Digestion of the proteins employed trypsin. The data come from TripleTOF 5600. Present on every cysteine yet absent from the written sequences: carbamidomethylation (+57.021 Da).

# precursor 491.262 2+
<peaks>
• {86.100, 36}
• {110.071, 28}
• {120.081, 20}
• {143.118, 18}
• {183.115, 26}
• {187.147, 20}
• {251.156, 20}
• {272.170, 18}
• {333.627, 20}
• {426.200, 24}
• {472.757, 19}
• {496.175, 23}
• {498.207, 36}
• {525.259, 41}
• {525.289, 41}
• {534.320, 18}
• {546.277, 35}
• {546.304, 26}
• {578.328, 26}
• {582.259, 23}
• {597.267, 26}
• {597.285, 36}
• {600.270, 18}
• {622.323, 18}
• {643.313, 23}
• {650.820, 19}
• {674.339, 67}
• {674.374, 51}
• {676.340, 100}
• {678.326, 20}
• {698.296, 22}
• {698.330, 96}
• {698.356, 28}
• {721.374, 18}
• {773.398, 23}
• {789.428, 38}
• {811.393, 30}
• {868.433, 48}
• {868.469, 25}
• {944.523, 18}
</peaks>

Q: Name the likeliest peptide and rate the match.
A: LGLTVCYR
Est. probability: 0.99
Other candidates: none in contention

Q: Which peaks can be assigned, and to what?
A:
a2	143.118
y7-NH3++	426.200
y3	498.207
y4	597.285
y5	698.330
y7	868.433